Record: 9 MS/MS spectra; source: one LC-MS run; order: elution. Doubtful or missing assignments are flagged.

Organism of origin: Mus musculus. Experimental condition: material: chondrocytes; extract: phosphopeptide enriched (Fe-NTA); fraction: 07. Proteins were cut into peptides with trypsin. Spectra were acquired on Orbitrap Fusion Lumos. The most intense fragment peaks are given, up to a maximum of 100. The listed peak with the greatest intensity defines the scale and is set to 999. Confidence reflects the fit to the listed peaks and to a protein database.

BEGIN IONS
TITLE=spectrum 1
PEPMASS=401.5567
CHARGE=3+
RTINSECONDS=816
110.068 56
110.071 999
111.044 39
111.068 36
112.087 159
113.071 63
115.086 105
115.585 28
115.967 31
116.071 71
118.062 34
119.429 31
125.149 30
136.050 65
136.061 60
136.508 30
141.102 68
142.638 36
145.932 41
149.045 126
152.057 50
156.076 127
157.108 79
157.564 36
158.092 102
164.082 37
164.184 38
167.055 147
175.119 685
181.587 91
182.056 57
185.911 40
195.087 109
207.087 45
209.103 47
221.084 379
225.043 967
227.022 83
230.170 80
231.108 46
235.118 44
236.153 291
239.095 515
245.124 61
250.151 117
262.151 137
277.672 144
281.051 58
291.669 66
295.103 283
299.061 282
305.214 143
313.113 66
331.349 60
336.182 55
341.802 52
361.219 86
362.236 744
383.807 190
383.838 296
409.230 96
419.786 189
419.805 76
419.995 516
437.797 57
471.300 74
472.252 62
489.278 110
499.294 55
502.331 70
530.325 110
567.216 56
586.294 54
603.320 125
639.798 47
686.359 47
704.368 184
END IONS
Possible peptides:
  [TMTpro]-GHTNQVSR, 99%
Chemical formula: C43[13C]7H84N16[15N]2O16 | Protein's organism: Mus musculus
Fragment assignments:
- 110.071: Imm-H
- 112.087: Imm-R-NH3
- 157.108: y1-H2O
- 158.092: y1-NH3
- 175.119: y1
- 245.124: y2-NH3
- 250.151: b2++
- 262.151: y2
- 291.669: b3-H2O++
- 305.214: tag ion
- 361.219: y3
- 362.236: b1
- 471.300: a2
- 472.252: y4-NH3
- 489.278: y4
- 499.294: b2
- 586.294: y5-NH3
- 603.320: y5
- 686.359: y6-H2O
- 704.368: y6

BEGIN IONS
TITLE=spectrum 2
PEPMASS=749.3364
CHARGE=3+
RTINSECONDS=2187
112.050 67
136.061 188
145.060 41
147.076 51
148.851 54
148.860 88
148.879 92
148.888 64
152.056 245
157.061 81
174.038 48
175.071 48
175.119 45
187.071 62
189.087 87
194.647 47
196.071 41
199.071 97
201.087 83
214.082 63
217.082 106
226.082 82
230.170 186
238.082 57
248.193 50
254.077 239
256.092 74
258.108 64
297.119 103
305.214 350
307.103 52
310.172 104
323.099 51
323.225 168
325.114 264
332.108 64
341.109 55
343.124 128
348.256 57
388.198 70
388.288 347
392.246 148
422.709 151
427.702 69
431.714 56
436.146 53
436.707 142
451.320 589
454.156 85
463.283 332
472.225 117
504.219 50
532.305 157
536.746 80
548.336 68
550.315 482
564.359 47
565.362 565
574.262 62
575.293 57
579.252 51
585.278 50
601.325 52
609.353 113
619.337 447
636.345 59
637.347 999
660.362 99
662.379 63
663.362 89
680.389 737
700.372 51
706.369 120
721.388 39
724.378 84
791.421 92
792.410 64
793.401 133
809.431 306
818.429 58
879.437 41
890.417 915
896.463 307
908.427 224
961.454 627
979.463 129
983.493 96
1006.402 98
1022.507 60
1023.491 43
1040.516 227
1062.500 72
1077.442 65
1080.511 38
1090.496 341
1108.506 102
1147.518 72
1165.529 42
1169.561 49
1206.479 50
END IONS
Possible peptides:
  [TMTpro]-SASSSS[Phospho]DAEGSSEDNK[TMTpro], 90%
  [TMTpro]-SASSS[Phospho]SDAEGSSEDNK[TMTpro], 5%
Chemical formula: C73[13C]14H143N20[15N]4O42P | Protein's organism: Mus musculus
Fragment assignments for the leading candidate:
- 145.060: int GS
- 147.076: int SS-CO
- 157.061: int SS-H2O
- 175.071: int SS
- 187.071: int DA
- 189.087: int SE-CO
- 199.071: int SE-H2O
- 201.087: int AE
- 217.082: int SE
- 258.108: int AEG
- 305.214: tag ion
- 332.108: int SED
- 392.246: b1
- 451.320: y1
- 463.283: b2
- 532.305: b3-H2O
- 548.336: y2-NH3
- 550.315: b3
- 565.362: y2
- 585.278: y8++
- 609.353: a4
- 619.337: b4-H2O
- 637.347: b4
- 662.379: y3-H2O
- 663.362: y3-NH3
- 680.389: y3
- 706.369: b5-H2O
- 724.378: b5
- 791.421: y4-H2O
- 792.410: y4-NH3
- 793.401: b6-H3PO4
- 809.431: y4
- 879.437: y5-NH3
- 896.463: y5
- 908.427: b7-H3PO4
- 979.463: b8-H3PO4
- 983.493: y6
- 1006.402: b7
- 1022.507: y7-H2O
- 1023.491: y7-NH3
- 1040.516: y7
- 1077.442: b8
- 1108.506: b9-H3PO4
- 1165.529: b10-H3PO4
- 1169.561: y8
- 1206.479: b9

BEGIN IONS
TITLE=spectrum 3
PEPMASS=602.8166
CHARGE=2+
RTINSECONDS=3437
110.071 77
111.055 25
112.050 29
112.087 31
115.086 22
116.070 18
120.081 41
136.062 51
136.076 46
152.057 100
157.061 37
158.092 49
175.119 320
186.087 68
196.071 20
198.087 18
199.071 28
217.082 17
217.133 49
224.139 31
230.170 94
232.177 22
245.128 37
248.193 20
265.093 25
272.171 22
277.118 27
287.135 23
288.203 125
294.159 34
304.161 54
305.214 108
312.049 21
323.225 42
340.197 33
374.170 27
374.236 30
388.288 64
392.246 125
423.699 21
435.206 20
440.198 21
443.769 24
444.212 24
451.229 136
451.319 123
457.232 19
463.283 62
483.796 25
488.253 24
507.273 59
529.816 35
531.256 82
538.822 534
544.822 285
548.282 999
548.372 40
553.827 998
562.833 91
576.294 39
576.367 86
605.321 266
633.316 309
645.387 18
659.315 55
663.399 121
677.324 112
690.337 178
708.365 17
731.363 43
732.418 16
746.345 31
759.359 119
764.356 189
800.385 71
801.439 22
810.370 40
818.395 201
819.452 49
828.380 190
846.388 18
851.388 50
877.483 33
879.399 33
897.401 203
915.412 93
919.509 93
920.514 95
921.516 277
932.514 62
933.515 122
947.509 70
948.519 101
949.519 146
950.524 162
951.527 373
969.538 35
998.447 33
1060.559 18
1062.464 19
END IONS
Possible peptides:
  [TMTpro]-SALSSS[Phospho]LR, 55%
  [TMTpro]-SALSS[Phospho]SLR, 35%
  [TMTpro]-SALS[Phospho]SSLR, 10%
Protein's organism: Mus musculus
Fragment assignments for the leading candidate:
- 112.087: Imm-R-NH3
- 158.092: y1-NH3
- 175.119: y1
- 288.203: y2
- 305.214: tag ion
- 392.246: b1
- 463.283: b2
- 548.372: a3
- 553.827: prec-H3PO4++
- 576.367: b3
- 645.387: b4-H2O
- 663.399: b4
- 732.418: b5-H2O
- 819.452: b6-H3PO4

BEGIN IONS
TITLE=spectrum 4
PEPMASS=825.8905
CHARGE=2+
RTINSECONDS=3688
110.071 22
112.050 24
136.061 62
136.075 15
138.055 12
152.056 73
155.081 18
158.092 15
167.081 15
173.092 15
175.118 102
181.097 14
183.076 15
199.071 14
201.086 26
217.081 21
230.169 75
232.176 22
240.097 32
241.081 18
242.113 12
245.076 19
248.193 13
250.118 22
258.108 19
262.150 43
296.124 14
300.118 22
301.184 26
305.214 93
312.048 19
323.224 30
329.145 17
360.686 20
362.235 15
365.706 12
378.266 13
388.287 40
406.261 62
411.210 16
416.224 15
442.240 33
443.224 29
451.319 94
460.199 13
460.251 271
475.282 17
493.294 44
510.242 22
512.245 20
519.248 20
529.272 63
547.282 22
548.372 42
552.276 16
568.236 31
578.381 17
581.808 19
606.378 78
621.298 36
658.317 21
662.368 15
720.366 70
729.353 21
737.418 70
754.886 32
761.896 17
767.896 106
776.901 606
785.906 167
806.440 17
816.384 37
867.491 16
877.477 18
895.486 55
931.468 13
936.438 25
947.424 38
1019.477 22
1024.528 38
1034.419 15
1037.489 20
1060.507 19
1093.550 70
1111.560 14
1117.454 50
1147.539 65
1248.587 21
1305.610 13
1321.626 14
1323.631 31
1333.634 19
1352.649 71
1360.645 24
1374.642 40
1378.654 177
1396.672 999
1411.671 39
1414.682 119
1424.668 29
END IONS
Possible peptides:
  [TMTpro]-TSLMSAES[Phospho]PTSR, 99%
Chemical formula: C58[13C]7H113N16[15N]2O27PS | Protein's organism: Mus musculus
Fragment assignments:
- 158.092: y1-NH3
- 175.118: y1
- 262.150: y2
- 305.214: tag ion
- 378.266: a1
- 406.261: b1
- 442.240: y4-H2O
- 443.224: y4-NH3
- 460.251: y4
- 475.282: b2-H2O
- 493.294: b2
- 529.272: y5-H3PO4
- 578.381: a3
- 606.378: b3
- 658.317: y6-H3PO4
- 729.353: y7-H3PO4
- 737.418: b4
- 776.901: prec-H3PO4++
- 806.440: b5-H2O
- 816.384: y8-H3PO4
- 867.491: a6
- 877.477: b6-H2O
- 895.486: b6
- 947.424: y9-H3PO4
- 1024.528: b7
- 1060.507: y10-H3PO4
- 1093.550: b8-H3PO4
- 1147.539: y11-H3PO4

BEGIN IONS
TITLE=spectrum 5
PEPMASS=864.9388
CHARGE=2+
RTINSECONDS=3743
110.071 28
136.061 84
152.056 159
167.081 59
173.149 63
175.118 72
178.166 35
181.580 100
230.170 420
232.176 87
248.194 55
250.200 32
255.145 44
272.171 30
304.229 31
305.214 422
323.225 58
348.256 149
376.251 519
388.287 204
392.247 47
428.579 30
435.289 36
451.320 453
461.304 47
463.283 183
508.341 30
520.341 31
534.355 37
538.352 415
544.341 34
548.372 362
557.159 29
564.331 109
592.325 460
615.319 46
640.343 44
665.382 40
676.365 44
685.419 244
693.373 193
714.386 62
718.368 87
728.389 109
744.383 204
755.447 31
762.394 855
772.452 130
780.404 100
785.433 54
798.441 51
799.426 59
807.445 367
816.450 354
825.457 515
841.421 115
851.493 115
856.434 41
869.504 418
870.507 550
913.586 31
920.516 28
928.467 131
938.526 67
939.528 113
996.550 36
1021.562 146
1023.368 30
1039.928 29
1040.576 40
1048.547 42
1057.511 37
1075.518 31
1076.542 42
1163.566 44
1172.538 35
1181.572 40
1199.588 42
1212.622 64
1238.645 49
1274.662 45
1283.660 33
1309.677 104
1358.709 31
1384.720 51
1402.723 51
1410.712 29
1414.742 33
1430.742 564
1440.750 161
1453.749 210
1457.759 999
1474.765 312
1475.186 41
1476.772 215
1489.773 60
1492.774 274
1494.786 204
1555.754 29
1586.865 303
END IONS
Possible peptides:
  [TMTpro]-ASETS[Phospho]PSFSK[TMTpro], 99%
Chemical formula: C60[13C]14H120N13[15N]4O27P | Protein's organism: Mus musculus
Fragment assignments:
- 305.214: tag ion
- 348.256: a1
- 376.251: b1
- 435.289: a2
- 451.320: y1
- 463.283: b2
- 520.341: y2-H2O
- 538.352: y2
- 564.331: a3
- 592.325: b3
- 665.382: a4
- 685.419: y3
- 693.373: b4
- 762.394: b5-H3PO4
- 772.452: y4
- 851.493: y5-H2O
- 869.504: y5
- 938.526: y6-H3PO4

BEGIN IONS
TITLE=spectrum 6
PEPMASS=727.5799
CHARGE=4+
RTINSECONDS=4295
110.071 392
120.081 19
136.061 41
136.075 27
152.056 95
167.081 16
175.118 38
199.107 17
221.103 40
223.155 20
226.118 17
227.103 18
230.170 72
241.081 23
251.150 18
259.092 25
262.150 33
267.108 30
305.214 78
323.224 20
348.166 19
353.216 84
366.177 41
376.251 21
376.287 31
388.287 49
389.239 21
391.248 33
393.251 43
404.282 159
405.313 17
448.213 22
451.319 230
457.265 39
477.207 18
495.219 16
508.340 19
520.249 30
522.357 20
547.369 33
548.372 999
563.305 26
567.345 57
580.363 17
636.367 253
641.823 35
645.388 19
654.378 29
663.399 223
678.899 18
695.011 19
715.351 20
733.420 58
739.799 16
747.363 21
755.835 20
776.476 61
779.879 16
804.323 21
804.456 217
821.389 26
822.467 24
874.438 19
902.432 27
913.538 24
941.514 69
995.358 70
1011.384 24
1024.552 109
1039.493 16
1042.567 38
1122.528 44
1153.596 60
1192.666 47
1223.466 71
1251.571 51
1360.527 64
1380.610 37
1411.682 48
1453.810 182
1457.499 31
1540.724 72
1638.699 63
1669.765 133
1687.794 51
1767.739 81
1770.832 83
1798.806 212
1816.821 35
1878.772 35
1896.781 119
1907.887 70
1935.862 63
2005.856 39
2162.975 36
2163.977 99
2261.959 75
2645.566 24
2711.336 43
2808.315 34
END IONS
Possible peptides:
  [TMTpro]-VYS[Phospho]PAHT[Phospho]EEEEEEHLDPK[TMTpro], 99%
Chemical formula: C108[13C]14H187N25[15N]4O48P2 | Protein's organism: Mus musculus
Fragment assignments:
- 110.071: Imm-H
- 136.075: Imm-Y
- 223.155: int HL-CO
- 241.081: int EE-H2O
- 251.150: int HL
- 259.092: int EE
- 267.108: int EH
- 305.214: tag ion
- 366.177: int HLD
- 376.287: a1
- 404.282: b1
- 451.319: y1
- 495.219: int EHLD
- 520.249: b6++
- 548.372: y2
- 567.345: b2
- 636.367: b3-H3PO4
- 645.388: y3-H2O
- 663.399: y3
- 733.420: b4-H3PO4
- 739.799: b9++
- 776.476: y4
- 779.879: y10++
- 804.323: b10++
- 804.456: b5-H3PO4
- 874.438: a5
- 902.432: b5
- 913.538: y5
- 941.514: b6-H3PO4
- 1039.493: b6
- 1122.528: b7-H3PO4
- 1251.571: b8-H3PO4
- 1380.610: b9-H3PO4
- 1638.699: b11-H3PO4
- 1687.794: y11
- 1767.739: b12-H3PO4
- 1770.832: y12-H3PO4
- 1896.781: b13-H3PO4
- 1907.887: y13-H3PO4
- 2005.856: y13
- 2261.959: b16-H3PO4

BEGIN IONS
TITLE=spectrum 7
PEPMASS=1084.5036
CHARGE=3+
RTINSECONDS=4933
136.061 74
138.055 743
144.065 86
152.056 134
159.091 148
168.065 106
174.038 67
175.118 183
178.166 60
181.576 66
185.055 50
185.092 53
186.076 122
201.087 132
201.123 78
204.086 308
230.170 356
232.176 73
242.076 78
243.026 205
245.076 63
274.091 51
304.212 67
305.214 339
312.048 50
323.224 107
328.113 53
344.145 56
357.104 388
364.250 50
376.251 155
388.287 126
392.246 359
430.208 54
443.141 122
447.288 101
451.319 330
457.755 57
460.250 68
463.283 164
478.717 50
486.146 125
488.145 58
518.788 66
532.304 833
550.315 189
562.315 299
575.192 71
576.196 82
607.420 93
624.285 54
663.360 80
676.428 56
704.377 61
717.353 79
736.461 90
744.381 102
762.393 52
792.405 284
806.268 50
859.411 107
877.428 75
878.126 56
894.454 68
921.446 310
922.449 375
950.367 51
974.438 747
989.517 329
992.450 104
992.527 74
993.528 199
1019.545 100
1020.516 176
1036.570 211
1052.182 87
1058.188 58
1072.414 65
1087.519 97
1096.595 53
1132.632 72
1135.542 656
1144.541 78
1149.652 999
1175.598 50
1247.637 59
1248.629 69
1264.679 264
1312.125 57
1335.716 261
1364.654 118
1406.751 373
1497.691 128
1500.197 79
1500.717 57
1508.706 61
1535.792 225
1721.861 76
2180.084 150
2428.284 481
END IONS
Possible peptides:
  [TMTpro]-SAS[Phospho]PDDDLGSSNWEAADLGNEERK[TMTpro], 95%
Chemical formula: C120[13C]14H210N33[15N]4O54P | Protein's organism: Mus musculus
Fragment assignments:
- 159.091: Imm-W
- 304.212: y2++
- 305.214: tag ion
- 328.113: int PDD
- 344.145: int DDL
- 364.250: a1
- 392.246: b1
- 443.141: int PDDD
- 451.319: y1
- 463.283: b2
- 518.788: y6++
- 532.304: b3-H3PO4
- 607.420: y2
- 736.461: y3
- 744.381: b5-H3PO4
- 859.411: b6-H3PO4
- 974.438: b7-H3PO4
- 1019.545: y6-NH3
- 1036.570: y6
- 1072.414: b7
- 1087.519: b8-H3PO4
- 1132.632: y7-NH3
- 1144.541: b9-H3PO4
- 1149.652: y7
- 1264.679: y8
- 1335.716: y9
- 1406.751: y10
- 1535.792: y11
- 1721.861: y12
- 2180.084: y17

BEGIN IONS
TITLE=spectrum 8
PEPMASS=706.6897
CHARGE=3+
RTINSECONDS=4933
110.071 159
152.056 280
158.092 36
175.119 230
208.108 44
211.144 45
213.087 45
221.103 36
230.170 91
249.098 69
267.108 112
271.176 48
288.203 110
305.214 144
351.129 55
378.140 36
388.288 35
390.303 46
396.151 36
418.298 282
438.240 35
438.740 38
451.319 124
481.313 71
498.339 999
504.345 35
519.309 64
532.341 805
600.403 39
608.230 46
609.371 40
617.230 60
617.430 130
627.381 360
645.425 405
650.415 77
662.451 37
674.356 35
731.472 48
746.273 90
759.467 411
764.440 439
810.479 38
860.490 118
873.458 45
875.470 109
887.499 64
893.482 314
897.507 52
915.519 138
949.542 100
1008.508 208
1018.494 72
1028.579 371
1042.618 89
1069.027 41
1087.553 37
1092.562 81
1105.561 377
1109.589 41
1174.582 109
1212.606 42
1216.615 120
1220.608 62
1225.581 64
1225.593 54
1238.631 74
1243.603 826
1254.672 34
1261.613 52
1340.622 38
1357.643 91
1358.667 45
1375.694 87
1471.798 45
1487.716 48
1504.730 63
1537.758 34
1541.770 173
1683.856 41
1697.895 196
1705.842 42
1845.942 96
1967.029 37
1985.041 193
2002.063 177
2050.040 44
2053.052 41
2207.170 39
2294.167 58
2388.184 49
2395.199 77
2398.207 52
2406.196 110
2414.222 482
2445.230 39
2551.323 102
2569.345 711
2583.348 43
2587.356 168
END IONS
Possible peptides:
  [TMTpro]-LNINSS[Phospho]PDEHEPLLR, 95%
Chemical formula: C82[13C]7H146N23[15N]2O32P | Protein's organism: Mus musculus
Fragment assignments:
- 110.071: Imm-H
- 158.092: y1-NH3
- 175.119: y1
- 211.144: int PL
- 213.087: int PD
- 249.098: int EH-H2O
- 267.108: int EH
- 271.176: y2-NH3
- 288.203: y2
- 305.214: tag ion
- 378.140: int EHE-H2O
- 390.303: a1
- 396.151: int EHE
- 418.298: b1
- 438.240: y7-H2O++
- 438.740: y7-H2O++ isotope
- 481.313: y4-NH3
- 498.339: y4
- 504.345: a2
- 532.341: b2
- 608.230: int PDEHE
- 609.371: y5-H2O
- 617.430: a3
- 627.381: y5
- 645.425: b3
- 731.472: a4
- 759.467: b4
- 764.440: y6
- 875.470: y7-H2O
- 893.482: y7
- 915.519: b6-H3PO4
- 1008.508: y8
- 1087.553: y9-H2O
- 1105.561: y9
- 1174.582: y10-H3PO4
- 1225.581: b8
- 1261.613: y11-H3PO4

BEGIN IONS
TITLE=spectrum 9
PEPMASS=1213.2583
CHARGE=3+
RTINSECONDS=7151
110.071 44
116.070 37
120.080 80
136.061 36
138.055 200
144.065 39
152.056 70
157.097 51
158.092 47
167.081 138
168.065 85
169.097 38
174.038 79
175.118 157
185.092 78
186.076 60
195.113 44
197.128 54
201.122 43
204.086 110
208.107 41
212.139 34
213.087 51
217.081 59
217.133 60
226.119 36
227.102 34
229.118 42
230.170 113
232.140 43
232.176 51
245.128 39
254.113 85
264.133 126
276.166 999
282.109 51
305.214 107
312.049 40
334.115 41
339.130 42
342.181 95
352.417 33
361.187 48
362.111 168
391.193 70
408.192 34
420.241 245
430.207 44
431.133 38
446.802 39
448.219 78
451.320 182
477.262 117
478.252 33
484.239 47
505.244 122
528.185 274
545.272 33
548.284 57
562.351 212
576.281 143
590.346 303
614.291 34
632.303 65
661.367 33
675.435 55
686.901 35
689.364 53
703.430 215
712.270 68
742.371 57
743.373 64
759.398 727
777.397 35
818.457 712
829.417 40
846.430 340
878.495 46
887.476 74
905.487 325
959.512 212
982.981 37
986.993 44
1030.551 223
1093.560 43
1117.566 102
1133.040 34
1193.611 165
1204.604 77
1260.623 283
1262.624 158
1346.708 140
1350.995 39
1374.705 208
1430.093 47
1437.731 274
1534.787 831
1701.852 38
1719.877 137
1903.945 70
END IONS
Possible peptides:
  [TMTpro]-DGLLDSPDSGLPPS[Phospho]PSPSPPFYALSPGTLDTR, 40%
  [TMTpro]-DGLLDSPDSGLPPSPSPS[Phospho]PPFYALSPGTLDTR, 30%
  [TMTpro]-DGLLDSPDSGLPPSPS[Phospho]PSPPFYALSPGTLDTR, 30%
Protein's organism: Mus musculus
Fragment assignments for the leading candidate:
- 120.080: Imm-F
- 157.097: int SP-CO
- 158.092: y1-NH3
- 167.081: int SP-H2O
- 175.118: y1
- 185.092: int SP
- 195.113: int PP
- 201.122: int LS
- 213.087: int PD
- 217.081: int DT
- 217.133: int PF-CO
- 229.118: int LD
- 245.128: int PF
- 276.166: y2
- 305.214: tag ion
- 342.181: int PPF
- 362.111: int PPS[Phospho]
- 391.193: y3
- 408.192: int PFY
- 420.241: b1
- 477.262: b2
- 484.239: int PGTLD
- 505.244: int PPFY
- 562.351: a3
- 576.281: int PPFYA
- 590.346: b3
- 675.435: a4
- 689.364: int PPFYAL
- 703.430: b4
- 742.371: y7-NH3
- 759.398: y7
- 818.457: b5
- 846.430: y8
- 887.476: b6-H2O
- 905.487: b6
- 959.512: y9
- 1030.551: y10
- 1117.566: b8
- 1193.611: y11
- 1204.604: b9
- 1346.708: a11
- 1374.705: b11
- 1437.731: y13
- 1534.787: y14
- 1701.852: y16-NH3